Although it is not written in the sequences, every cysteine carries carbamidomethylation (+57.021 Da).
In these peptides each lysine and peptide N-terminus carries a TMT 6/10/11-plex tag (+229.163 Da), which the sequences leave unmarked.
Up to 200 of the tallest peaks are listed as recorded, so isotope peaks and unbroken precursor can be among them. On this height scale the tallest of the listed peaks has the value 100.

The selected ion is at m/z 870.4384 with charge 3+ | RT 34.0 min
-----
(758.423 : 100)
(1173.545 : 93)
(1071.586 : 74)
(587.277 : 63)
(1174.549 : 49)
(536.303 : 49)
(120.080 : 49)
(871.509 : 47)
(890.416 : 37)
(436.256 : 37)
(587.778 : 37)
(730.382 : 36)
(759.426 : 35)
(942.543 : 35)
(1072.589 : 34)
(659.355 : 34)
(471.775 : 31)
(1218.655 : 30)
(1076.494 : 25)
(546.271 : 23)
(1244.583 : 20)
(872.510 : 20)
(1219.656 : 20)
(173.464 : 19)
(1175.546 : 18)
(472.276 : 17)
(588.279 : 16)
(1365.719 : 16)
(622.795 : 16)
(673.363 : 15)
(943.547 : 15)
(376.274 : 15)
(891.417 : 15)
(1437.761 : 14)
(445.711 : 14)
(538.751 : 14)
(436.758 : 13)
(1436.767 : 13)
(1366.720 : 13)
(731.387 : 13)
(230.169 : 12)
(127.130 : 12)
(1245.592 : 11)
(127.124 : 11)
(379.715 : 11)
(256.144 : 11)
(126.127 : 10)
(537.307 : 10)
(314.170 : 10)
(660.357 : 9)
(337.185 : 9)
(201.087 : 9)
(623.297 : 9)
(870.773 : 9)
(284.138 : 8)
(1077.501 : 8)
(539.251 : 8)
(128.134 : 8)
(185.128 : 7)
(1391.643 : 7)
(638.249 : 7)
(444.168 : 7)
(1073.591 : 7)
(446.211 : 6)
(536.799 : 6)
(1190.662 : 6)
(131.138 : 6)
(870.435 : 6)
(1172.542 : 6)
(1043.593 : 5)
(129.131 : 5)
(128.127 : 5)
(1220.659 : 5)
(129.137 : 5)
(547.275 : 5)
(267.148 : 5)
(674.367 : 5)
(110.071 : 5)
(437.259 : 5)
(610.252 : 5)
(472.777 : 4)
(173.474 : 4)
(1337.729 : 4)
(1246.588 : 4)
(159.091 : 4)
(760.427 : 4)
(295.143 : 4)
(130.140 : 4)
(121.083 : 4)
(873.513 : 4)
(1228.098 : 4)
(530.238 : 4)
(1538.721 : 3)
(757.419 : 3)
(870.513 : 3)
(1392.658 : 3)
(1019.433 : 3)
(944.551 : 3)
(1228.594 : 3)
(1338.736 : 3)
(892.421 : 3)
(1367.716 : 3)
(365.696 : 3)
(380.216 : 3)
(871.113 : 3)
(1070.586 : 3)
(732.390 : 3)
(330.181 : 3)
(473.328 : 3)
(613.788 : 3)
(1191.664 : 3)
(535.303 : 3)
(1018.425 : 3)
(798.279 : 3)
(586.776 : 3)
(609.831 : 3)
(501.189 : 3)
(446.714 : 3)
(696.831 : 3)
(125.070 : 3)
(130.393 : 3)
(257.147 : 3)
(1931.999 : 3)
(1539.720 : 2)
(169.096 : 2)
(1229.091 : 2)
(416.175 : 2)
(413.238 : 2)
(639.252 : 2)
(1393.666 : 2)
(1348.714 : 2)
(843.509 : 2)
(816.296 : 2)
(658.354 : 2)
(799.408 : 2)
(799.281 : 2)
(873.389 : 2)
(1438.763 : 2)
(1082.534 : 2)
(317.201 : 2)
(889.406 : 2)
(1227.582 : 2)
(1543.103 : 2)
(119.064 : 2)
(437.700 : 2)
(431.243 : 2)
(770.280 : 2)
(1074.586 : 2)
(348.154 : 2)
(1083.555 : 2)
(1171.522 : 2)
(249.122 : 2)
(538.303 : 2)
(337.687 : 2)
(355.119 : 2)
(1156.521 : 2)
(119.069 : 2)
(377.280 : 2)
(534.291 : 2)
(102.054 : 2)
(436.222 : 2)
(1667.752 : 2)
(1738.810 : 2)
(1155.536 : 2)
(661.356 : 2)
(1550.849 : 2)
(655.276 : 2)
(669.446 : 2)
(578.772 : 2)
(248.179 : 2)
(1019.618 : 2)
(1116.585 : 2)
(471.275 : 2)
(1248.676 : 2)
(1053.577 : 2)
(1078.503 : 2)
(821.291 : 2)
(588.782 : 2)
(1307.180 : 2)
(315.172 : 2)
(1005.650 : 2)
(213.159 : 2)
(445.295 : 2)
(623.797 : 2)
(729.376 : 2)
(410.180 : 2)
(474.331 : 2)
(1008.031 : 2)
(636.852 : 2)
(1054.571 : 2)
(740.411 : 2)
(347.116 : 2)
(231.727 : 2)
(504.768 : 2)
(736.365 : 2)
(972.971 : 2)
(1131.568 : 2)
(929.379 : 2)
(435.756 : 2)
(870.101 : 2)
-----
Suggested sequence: SNDLVLAEFFAPWCGHCK (secure)
PTMs: only the fixed ones
Theoretical neutral mass: 2608.2972 Da
Mass error: -1.5 ppm
Protein: Protein disulfide-isomerase (CTHT_0067360, G0SGS2)
Location: 37-54
Taxon: Chaetomium thermophilum
Precursor neutral mass: 2608.293 Da
Residues whose order the peaks leave open: none
Peak assignments: {"376.274": "y1 +K", "536.303": "y2 +C", "673.363": "y3 +H", "337.185": "y3²⁺", "730.382": "y4 +G", "365.696": "y4²⁺", "890.416": "y5 +C", "445.711": "y5²⁺", "1076.494": "y6 +W", "538.751": "y6²⁺", "1173.545": "y7 +P", "587.277": "y7²⁺", "1244.583": "y8 +A", "622.795": "y8²⁺", "1391.643": "y9 +F", "1538.721": "y10 +F", "1667.752": "y11 +E", "1738.810": "y12 +A", "317.201": "b1 +S", "431.243": "b2 +N", "546.271": "b3 +D", "659.355": "b4 +L", "758.423": "b5 +V", "942.543": "b7 +LA", "1071.586": "b8 +E", "1218.655": "b9 +F", "1365.719": "b10 +F", "1436.767": "b11 +A", "873.389": "y5-NH3", "530.238": "y6-NH3²⁺", "1156.521": "y7-NH3", "413.238": "b2-H2O", "740.411": "b5-H2O", "1053.577": "b8-H2O", "1043.593": "a8", "1190.662": "a9", "1337.729": "a10", "870.435": "parent³⁺", "169.096": "AP internal", "185.128": "LA internal", "201.087": "AE internal", "213.159": "LV internal", "256.144": "PW-CO internal", "267.148": "FF-CO internal", "284.138": "PW internal", "295.143": "FF internal", "314.170": "LAE internal", "347.116": "WC internal", "348.154": "AEF internal", "355.119": "CGH internal", "444.168": "PWC internal", "501.189": "PWCG internal", "638.249": "PWCGH internal", "798.279": "PWCGHC internal", "102.054": "imm E", "110.071": "imm H", "120.080": "imm F", "159.091": "imm W", "230.169": "whole tag", "126.127": "tag reporter", "127.124": "tag reporter", "127.130": "tag reporter", "128.127": "tag reporter", "128.134": "tag reporter", "129.131": "tag reporter", "129.137": "tag reporter", "130.140": "tag reporter", "131.138": "tag reporter", "121.083": "imm F iso1", "257.147": "PW-CO internal iso1", "315.172": "LAE internal iso1", "337.687": "y3²⁺ iso1", "377.280": "y1 iso1", "446.211": "y5²⁺ iso1", "446.714": "y5²⁺ iso2", "537.307": "y2 iso1", "539.251": "y6²⁺ iso1", "547.275": "b3 iso1", "587.778": "y7²⁺ iso1", "588.279": "y7²⁺ iso2", "588.782": "y7²⁺ iso3", "623.297": "y8²⁺ iso1", "623.797": "y8²⁺ iso2", "639.252": "PWCGH internal iso1", "660.357": "b4 iso1", "661.356": "b4 iso2", "674.367": "y3 iso1", "731.387": "y4 iso1", "732.390": "y4 iso2", "759.426": "b5 iso1", "760.427": "b5 iso2", "799.281": "PWCGHC internal iso1", "870.773": "parent³⁺ iso1", "871.113": "parent³⁺ iso2", "891.417": "y5 iso1", "892.421": "y5 iso2", "943.547": "b7 iso1", "944.551": "b7 iso2", "1054.571": "b8-H2O iso1", "1072.589": "b8 iso1", "1073.591": "b8 iso2", "1074.586": "b8 iso3", "1077.501": "y6 iso1", "1078.503": "y6 iso2", "1174.549": "y7 iso1", "1175.546": "y7 iso2", "1191.664": "a9 iso1", "1219.656": "b9 iso1", "1220.659": "b9 iso2", "1245.592": "y8 iso1", "1246.588": "y8 iso2", "1338.736": "a10 iso1", "1366.720": "b10 iso1", "1367.716": "b10 iso2", "1392.658": "y9 iso1", "1393.666": "y9 iso2", "1437.761": "b11 iso1", "1438.763": "b11 iso2", "1539.720": "y10 iso1"}

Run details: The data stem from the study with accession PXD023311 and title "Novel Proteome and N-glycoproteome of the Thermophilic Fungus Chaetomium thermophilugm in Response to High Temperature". The sample was sourced from Thermochaetoides thermophila. Digestion: trypsin. Mass spectrometer Q Exactive Plus, fragmentation HCD.